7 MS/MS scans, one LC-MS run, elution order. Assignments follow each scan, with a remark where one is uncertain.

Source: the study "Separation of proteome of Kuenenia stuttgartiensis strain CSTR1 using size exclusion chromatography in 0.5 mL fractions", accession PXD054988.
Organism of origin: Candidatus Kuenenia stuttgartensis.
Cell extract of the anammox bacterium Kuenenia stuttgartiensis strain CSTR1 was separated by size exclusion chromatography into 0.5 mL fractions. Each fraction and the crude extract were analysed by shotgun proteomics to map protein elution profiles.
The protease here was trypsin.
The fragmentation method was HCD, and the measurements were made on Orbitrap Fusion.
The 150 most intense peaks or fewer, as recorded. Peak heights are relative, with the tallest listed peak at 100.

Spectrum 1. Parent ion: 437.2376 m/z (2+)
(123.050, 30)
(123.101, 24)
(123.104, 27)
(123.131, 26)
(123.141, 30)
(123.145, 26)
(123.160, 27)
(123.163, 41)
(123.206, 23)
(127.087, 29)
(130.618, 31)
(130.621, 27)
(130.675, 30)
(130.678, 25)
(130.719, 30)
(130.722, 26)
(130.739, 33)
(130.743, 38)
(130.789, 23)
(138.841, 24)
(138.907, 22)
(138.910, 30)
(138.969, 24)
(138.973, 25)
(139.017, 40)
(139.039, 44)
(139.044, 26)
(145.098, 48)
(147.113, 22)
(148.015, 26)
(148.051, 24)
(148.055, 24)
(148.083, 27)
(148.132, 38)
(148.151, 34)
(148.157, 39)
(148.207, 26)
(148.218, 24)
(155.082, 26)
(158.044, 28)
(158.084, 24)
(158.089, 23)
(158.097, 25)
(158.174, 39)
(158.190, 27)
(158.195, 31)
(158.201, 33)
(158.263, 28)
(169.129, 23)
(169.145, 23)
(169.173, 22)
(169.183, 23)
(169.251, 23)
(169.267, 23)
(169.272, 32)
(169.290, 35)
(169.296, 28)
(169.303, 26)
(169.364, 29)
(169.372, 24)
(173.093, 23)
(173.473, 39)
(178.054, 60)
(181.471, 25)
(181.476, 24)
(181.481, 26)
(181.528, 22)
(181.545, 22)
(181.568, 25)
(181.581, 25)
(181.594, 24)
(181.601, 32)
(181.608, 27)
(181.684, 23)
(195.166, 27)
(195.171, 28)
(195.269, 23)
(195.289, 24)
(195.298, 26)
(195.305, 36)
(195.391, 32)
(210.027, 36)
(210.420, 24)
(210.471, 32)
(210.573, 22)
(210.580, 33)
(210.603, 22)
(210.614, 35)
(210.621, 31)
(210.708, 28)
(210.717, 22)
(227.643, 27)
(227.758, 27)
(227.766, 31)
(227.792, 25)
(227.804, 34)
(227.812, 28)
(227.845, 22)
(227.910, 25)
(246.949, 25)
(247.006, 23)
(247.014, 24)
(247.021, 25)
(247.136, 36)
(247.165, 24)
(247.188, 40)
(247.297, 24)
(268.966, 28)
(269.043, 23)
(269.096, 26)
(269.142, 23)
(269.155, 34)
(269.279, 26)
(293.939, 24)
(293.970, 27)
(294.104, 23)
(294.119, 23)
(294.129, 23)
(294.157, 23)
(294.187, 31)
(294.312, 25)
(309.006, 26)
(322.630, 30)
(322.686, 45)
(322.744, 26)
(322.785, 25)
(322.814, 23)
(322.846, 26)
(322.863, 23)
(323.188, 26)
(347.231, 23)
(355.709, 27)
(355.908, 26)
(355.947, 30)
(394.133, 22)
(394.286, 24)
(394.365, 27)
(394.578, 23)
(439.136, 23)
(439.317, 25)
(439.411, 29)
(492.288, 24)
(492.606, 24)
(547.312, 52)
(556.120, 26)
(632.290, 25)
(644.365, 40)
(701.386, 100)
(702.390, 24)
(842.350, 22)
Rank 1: ATGPAETVK
Probability correct: 40%
Alternative assignments: something else (prob. 60%)
Peak assignments:
  145.098 a2
  147.113 y1
  155.082 b2-H2O
  173.093 b2
  322.686 y6 2+
  347.231 y3
  547.312 y5
  644.365 y6
  701.386 y7
  702.390 y7 iso1

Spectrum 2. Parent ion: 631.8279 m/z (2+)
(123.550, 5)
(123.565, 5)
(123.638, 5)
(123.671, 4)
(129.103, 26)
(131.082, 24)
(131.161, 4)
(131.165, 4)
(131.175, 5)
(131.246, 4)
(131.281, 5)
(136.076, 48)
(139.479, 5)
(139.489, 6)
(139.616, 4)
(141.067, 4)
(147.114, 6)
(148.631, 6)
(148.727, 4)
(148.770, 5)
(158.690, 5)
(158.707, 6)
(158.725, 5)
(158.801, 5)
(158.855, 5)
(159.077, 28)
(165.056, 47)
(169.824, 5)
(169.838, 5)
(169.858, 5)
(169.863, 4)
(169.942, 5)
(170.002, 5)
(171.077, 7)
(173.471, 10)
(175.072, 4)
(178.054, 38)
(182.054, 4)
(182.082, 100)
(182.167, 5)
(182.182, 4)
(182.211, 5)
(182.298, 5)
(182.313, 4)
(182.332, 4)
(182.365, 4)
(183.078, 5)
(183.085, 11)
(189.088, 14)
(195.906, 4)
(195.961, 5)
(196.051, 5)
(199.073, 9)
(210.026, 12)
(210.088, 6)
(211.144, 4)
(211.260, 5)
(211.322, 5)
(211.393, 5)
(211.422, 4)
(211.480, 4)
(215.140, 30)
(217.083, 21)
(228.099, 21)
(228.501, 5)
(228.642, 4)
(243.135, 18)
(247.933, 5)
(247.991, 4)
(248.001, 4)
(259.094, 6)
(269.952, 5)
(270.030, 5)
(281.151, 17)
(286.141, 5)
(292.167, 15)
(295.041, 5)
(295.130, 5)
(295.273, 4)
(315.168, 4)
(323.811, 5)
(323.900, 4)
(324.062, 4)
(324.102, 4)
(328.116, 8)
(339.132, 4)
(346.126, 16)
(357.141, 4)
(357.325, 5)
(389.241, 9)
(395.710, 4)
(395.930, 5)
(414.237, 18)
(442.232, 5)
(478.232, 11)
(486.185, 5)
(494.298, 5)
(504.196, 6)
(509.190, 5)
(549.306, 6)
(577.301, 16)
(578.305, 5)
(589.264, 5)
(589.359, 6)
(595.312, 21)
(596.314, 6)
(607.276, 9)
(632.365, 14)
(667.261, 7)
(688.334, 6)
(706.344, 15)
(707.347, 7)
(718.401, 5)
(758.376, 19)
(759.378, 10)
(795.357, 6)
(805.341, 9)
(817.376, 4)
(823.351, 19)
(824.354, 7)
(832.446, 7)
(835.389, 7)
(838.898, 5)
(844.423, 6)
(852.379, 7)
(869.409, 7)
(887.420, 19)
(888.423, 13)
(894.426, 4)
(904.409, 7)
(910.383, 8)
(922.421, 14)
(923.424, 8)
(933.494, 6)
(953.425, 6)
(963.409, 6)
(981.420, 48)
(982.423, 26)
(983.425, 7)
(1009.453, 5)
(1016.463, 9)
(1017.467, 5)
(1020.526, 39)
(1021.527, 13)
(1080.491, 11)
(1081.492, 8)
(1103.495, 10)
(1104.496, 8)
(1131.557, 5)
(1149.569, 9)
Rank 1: IESTNETVLEK
Probability correct: 90%
Matched intensity: 12% | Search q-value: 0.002 | Protein match: Putative bacteriochlorophyllide d C-12(1)-methyltransferase (KsCSTR_20980, Q1Q2X1) | Order taken from the database: T7-V8, L9-E10
Peak assignments:
  129.103 y1-H2O
  147.114 y1
  215.140 a2
  243.135 b2
  389.241 y3
  589.359 y5
  718.401 y6
  832.446 y7
  933.494 y8
  1020.526 y9
  1021.527 y9 iso1
  1131.557 y10-H2O
  1149.569 y10

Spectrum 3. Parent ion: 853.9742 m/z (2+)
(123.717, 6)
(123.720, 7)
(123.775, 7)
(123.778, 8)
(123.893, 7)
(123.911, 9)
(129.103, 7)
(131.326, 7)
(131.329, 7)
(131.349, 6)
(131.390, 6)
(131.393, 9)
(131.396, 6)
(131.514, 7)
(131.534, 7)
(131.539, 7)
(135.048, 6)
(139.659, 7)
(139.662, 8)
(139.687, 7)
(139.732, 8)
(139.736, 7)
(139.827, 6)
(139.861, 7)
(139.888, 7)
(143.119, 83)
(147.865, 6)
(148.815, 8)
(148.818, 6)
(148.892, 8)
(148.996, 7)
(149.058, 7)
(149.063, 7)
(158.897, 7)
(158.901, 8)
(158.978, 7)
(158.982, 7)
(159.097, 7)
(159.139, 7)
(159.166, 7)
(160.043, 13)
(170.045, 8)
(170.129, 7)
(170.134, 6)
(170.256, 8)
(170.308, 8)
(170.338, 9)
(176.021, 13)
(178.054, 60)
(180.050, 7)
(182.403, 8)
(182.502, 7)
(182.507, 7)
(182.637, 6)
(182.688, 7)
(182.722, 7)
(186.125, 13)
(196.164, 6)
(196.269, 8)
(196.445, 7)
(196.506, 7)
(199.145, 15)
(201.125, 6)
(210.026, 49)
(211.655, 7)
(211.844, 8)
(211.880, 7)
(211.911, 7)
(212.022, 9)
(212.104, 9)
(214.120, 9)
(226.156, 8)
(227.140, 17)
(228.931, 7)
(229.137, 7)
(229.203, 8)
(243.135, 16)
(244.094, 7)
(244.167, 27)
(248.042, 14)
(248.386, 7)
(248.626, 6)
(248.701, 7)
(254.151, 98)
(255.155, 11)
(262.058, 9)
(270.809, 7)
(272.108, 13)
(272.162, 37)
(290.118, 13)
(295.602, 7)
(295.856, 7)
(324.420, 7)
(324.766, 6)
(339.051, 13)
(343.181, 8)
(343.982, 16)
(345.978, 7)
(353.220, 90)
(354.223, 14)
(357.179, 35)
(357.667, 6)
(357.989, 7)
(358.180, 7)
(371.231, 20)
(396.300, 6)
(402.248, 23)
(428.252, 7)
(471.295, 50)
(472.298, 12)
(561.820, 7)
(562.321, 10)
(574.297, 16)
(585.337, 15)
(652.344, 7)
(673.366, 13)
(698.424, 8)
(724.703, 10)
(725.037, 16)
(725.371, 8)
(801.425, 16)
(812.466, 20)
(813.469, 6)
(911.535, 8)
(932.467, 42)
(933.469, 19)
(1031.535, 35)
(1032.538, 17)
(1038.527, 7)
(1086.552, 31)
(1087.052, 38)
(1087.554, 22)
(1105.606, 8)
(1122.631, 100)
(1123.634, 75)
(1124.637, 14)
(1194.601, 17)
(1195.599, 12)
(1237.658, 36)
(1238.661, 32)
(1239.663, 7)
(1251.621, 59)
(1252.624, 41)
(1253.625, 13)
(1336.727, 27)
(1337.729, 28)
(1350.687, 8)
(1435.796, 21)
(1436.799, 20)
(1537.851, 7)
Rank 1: (cam)-ITVVDPNVNLNPNLK
Probability correct: 65%
Alternative assignments: something else (prob. 35%)
Peak assignments:
  129.103 y1-H2O
  143.119 a1
  244.167 a2
  254.151 b2-H2O
  255.155 b2-H2O iso1
  272.162 b2
  353.220 b3-H2O
  354.223 b3-H2O iso1
  371.231 b3
  471.295 y4
  472.298 y4 iso1
  561.820 y10 2+
  585.337 y5
  652.344 internal PNVNLN
  698.424 y6
  812.466 y7
  813.469 y7 iso1
  911.535 y8
  1237.658 y11
  1238.661 y11 iso1
  1239.663 y11 iso2
  1336.727 y12
  1337.729 y12 iso1
  1435.796 y13
  1436.799 y13 iso1

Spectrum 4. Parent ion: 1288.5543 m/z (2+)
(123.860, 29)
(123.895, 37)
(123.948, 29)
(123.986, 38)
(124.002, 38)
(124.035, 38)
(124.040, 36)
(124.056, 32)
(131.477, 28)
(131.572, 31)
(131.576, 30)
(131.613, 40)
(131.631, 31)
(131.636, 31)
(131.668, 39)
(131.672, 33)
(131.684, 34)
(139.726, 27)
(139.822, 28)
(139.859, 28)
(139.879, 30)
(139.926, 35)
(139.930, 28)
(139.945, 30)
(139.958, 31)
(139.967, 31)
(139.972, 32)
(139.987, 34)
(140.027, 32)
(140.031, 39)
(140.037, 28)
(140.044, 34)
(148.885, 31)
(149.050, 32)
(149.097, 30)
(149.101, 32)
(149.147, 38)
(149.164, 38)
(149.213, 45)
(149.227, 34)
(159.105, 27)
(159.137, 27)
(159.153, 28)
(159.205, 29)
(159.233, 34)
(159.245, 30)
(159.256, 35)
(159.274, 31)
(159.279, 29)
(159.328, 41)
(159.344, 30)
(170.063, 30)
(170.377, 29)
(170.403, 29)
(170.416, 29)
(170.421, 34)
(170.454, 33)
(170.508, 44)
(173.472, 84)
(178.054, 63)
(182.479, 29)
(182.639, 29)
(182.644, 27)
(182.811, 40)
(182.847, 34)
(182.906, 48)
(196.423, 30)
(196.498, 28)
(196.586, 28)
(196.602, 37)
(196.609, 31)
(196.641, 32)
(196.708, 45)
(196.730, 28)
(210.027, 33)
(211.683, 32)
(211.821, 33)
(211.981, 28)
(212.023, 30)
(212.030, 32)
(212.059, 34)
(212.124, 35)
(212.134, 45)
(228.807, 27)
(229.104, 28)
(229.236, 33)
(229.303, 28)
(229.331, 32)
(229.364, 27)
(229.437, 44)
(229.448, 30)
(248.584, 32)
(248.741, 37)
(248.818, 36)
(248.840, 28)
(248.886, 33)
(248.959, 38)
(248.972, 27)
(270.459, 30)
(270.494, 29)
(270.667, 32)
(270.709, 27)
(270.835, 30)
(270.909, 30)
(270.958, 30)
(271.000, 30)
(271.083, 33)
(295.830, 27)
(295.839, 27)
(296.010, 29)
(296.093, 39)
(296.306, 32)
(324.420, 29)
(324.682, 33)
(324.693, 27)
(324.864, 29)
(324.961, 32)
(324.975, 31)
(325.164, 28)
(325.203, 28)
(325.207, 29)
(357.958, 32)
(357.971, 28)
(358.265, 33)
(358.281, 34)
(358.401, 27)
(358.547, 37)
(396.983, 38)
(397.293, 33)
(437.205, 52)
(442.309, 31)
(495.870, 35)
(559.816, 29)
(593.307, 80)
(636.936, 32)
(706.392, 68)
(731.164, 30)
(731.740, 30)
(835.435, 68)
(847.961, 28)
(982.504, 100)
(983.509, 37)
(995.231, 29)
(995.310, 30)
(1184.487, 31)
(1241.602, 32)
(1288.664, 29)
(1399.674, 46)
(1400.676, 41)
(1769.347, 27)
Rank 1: VGDEEC(cam)TTGNNGTC(cam)VFELRPGTY
Probability correct: 90%
Matched intensity: 10% | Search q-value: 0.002 | Order taken from the database: V1-N11, G12-T13, C14-V15, P20-Y23
Peak assignments:
  437.205 y4
  593.307 y5
  706.392 y6
  835.435 y7
  982.504 y8
  983.509 y8 iso1
  1241.602 y10
  1399.674 y12
  1400.676 y12 iso1

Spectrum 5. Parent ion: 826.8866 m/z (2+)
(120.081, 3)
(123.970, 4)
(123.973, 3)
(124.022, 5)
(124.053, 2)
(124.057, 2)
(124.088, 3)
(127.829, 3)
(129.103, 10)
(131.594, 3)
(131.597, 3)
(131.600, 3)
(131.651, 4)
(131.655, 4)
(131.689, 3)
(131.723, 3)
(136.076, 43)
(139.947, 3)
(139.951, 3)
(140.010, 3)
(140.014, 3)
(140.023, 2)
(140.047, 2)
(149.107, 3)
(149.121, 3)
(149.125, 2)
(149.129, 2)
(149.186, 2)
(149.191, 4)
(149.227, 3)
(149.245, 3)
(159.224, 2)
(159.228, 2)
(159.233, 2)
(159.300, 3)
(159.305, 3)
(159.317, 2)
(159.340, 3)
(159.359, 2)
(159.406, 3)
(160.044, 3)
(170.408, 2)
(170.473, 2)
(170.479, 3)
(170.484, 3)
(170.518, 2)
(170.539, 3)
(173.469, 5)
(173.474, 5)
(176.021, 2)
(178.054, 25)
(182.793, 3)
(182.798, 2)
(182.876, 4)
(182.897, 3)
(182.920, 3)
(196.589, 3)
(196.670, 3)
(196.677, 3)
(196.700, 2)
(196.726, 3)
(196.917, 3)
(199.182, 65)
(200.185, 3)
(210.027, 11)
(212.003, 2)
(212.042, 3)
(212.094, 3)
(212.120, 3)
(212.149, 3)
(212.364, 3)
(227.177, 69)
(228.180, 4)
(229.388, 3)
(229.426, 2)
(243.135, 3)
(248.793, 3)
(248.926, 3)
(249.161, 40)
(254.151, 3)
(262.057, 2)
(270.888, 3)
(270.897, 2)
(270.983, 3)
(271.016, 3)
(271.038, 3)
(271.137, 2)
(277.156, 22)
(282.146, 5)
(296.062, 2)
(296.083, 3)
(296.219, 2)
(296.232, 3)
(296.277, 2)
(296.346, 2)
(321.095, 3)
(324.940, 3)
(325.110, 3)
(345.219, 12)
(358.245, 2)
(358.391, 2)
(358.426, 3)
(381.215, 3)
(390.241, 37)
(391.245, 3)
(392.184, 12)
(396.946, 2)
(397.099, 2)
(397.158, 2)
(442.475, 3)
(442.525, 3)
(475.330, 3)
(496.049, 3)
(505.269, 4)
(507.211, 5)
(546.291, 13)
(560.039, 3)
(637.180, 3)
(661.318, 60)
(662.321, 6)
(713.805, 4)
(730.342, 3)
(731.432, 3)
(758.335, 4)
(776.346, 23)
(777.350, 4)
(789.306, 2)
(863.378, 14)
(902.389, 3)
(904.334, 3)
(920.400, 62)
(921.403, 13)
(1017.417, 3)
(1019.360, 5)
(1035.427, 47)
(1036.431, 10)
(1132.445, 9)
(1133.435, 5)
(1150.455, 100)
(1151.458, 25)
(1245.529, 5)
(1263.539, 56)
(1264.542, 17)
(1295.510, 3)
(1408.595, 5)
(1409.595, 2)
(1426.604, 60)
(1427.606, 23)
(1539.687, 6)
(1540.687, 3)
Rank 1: ILYLDDGSN(deam)DREEL
Probability correct: 99%
Matched intensity: 71% | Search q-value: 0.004 | Protein match: Zinc ribbon domain protein (KsCSTR_46720, Q1PW64) | Order taken from the database: R11-L14
Peak assignments:
  136.076 imm. Y
  199.182 a2
  200.185 a2 iso1
  227.177 b2
  228.180 b2 iso1
  243.135 y2-H2O
  249.161 internal LY-CO
  277.156 internal LY
  390.241 b3
  391.245 b3 iso1
  392.184 internal YLD
  505.269 internal LYLD
  507.211 internal YLDD
  546.291 y4
  661.318 y5
  662.321 y5 iso1
  713.805 y12 2+
  758.335 y6-H2O
  776.346 y6
  777.350 y6 iso1
  863.378 y7
  902.389 y8-H2O
  920.400 y8
  921.403 y8 iso1
  1017.417 y9-H2O
  1035.427 y9
  1036.431 y9 iso1
  1132.445 y10-H2O
  1150.455 y10
  1151.458 y10 iso1
  1245.529 y11-H2O
  1263.539 y11
  1264.542 y11 iso1
  1408.595 y12-H2O
  1409.595 y12-H2O iso1
  1426.604 y12
  1427.606 y12 iso1
  1539.687 y13
  1540.687 y13 iso1

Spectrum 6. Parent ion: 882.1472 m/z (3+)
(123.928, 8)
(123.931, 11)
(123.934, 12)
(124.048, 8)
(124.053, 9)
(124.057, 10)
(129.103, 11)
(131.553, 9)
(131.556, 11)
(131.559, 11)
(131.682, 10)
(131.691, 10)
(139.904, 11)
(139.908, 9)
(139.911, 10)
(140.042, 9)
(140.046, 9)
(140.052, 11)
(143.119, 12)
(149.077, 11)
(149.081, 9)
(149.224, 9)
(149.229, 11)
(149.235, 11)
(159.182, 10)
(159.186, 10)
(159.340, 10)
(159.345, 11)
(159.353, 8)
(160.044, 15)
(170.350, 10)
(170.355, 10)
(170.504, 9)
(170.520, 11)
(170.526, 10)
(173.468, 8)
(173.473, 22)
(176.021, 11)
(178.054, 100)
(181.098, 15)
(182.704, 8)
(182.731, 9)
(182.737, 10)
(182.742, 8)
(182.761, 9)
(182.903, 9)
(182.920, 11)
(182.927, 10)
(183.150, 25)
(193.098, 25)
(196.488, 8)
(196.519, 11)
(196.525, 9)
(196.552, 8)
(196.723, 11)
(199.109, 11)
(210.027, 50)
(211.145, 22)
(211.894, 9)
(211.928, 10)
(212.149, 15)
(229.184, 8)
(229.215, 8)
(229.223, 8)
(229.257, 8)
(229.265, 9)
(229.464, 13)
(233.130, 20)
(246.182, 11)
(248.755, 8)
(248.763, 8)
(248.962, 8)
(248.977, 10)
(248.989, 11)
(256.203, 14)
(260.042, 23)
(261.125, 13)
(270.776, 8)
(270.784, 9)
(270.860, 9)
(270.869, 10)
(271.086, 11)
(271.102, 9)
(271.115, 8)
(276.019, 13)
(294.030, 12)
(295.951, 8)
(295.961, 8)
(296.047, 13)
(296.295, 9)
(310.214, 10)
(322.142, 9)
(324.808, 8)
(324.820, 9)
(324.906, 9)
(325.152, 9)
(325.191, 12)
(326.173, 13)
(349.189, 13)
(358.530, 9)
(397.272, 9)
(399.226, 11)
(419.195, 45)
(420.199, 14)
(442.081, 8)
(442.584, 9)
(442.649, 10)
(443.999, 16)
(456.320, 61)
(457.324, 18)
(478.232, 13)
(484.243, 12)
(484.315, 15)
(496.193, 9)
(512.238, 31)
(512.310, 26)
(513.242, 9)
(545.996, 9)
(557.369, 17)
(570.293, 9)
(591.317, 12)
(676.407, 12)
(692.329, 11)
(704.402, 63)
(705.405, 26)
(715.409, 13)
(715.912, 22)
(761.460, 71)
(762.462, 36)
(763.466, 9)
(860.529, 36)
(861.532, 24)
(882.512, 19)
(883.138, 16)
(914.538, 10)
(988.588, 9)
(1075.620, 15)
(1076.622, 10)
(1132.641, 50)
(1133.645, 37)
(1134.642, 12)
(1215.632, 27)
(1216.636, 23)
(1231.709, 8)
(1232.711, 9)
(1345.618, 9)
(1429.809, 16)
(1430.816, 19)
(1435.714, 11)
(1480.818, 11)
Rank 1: (cam)-YKELLPIDGEPTVGSQVGFTPLVK
Probability correct: 70%
Alternative assignments: something else (prob. 30%)
Peak assignments:
  129.103 y1-H2O
  193.098 a1
  246.182 y2
  310.214 internal PLV
  326.173 internal PID
  349.189 b2
  456.320 y4
  457.324 y4 iso1
  478.232 b3
  484.315 internal KELL
  512.238 internal PIDGE
  513.242 internal PIDGE iso1
  557.369 y5
  570.293 internal PTVGSQ
  591.317 b4
  676.407 a5
  704.402 b5
  705.405 b5 iso1
  715.409 y14 2+
  715.912 y14 2+ iso1
  761.460 y7
  762.462 y7 iso1
  763.466 y7 iso2
  860.529 y8
  861.532 y8 iso1
  914.538 b7
  988.588 y9
  1075.620 y10
  1076.622 y10 iso1
  1132.641 y11
  1133.645 y11 iso1
  1134.642 y11 iso2
  1215.632 b10
  1216.636 b10 iso1
  1231.709 y12
  1232.711 y12 iso1
  1429.809 y14
  1430.816 y14 iso1

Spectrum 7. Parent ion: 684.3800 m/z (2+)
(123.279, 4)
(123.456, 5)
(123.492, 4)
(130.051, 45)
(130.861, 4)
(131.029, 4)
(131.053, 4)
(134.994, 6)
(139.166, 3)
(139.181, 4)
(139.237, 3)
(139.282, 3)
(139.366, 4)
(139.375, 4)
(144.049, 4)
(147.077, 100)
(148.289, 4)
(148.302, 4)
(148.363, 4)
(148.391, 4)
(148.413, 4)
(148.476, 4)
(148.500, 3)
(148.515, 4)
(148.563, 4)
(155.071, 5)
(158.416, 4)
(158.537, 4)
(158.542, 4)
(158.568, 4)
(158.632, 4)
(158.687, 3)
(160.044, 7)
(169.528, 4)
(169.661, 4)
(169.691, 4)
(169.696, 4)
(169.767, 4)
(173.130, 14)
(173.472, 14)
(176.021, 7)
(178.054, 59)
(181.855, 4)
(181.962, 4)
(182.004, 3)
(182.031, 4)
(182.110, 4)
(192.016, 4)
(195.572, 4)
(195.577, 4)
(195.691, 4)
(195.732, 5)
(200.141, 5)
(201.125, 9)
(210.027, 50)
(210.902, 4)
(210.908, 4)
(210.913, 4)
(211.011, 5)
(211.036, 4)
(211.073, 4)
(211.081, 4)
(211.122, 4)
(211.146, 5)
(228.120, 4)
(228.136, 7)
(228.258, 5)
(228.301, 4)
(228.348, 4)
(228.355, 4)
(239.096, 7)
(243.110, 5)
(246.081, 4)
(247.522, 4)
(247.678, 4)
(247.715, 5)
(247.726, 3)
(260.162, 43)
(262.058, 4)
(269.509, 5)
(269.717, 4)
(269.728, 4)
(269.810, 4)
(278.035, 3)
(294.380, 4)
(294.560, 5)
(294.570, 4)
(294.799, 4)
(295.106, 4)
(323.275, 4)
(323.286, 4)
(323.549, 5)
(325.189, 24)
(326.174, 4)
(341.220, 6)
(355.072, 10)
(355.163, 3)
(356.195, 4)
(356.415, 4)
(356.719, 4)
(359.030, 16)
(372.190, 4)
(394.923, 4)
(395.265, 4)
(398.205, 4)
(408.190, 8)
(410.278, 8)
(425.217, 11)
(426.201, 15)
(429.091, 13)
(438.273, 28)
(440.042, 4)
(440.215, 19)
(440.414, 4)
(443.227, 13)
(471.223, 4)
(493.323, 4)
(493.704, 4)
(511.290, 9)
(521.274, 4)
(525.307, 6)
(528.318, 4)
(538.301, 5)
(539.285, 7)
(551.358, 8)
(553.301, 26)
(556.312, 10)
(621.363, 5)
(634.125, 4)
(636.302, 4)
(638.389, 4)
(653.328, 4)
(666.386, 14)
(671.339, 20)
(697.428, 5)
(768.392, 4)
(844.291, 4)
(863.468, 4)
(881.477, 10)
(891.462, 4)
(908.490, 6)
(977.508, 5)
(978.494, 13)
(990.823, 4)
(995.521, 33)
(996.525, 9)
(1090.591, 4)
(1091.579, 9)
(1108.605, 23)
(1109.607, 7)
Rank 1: SLGNAIDPLNIIQ
Probability correct: 99%
Matched intensity: 47% | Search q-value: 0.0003 | Protein match: Methionine--tRNA ligase (metG, Q1PYG9) | Order taken from the database: S1-L2, G3-N4
Peak assignments:
  130.051 y1-NH3
  131.053 y1-NH3 iso1
  147.077 y1
  173.130 a2
  200.141 internal LN-CO
  201.125 b2
  211.146 internal PL
  228.136 internal LN
  243.110 internal GNA
  260.162 y2
  325.189 internal PLN
  326.174 internal IDP
  341.220 internal LNI
  355.163 b4-NH3
  356.195 internal LGNA
  372.190 b4
  425.217 b5-H2O
  426.201 b5-NH3
  438.273 internal PLNI
  440.215 internal DPLN
  443.227 b5
  528.318 a6
  538.301 b6-H2O
  539.285 b6-NH3
  551.358 internal PLNII
  556.312 b6
  653.328 b7-H2O
  671.339 b7
  697.428 y6
  768.392 b8
  863.468 b9-H2O
  881.477 b9
  977.508 b10-H2O
  978.494 b10-NH3
  995.521 b10
  996.525 b10 iso1
  1090.591 b11-H2O
  1091.579 b11-NH3
  1108.605 b11
  1109.607 b11 iso1